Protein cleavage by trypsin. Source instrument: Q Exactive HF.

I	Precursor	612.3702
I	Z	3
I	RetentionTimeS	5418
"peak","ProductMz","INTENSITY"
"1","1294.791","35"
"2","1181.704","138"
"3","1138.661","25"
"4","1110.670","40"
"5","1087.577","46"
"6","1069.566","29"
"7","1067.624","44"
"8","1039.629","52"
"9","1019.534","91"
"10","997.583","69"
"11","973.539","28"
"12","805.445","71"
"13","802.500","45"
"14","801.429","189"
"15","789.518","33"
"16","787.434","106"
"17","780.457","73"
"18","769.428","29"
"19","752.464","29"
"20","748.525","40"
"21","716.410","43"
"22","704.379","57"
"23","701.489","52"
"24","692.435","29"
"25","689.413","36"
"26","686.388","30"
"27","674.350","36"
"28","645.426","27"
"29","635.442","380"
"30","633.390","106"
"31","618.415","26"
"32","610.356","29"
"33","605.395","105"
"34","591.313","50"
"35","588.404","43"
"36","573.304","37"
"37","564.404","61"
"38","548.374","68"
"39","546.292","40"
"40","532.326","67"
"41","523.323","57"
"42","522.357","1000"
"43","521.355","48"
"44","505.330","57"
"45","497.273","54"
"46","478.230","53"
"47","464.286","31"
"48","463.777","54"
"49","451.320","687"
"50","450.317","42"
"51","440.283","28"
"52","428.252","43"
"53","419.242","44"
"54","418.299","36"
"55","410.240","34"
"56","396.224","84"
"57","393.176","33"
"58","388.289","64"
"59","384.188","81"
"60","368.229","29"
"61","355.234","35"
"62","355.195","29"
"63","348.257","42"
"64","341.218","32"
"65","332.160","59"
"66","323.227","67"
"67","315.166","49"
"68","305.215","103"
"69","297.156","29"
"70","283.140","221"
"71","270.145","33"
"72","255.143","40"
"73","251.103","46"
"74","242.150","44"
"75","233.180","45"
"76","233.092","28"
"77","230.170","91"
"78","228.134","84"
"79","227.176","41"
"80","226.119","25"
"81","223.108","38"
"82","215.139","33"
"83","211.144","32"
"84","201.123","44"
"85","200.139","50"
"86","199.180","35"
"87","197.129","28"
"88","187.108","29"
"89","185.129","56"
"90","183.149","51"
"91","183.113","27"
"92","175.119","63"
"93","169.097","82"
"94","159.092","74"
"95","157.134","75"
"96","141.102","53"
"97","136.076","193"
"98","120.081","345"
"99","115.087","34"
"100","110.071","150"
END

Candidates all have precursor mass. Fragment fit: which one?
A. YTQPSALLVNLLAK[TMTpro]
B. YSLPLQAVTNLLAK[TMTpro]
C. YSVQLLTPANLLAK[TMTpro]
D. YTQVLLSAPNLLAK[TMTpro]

Best fit: C

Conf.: 99%
Fragment ions:
- Imm-Y, 136.076
- a2, 223.108
- b2-H2O, 233.092
- b2, 251.103
- int. TPA, 270.145
- int. PAN, 283.140
- int. SVQ-H2O, 297.156
- whole tag, 305.215
- int. SVQ, 315.166
- b3-H2O, 332.160
- int. VQL, 341.218
- int. QLL, 355.234
- int. TPAN, 384.188
- int. PANL, 396.224
- int. SVQL, 428.252
- y1, 451.320
- b4, 478.230
- y2-NH3, 505.330
- y2, 522.357
- b5-H2O, 573.304
- b5, 591.313
- y3-NH3, 618.415
- y3, 635.442
- b6-H2O, 686.388
- y4, 748.525
- b7-H2O, 787.434
- b7, 805.445
- b9, 973.539
- b10-H2O, 1069.566
- b10, 1087.577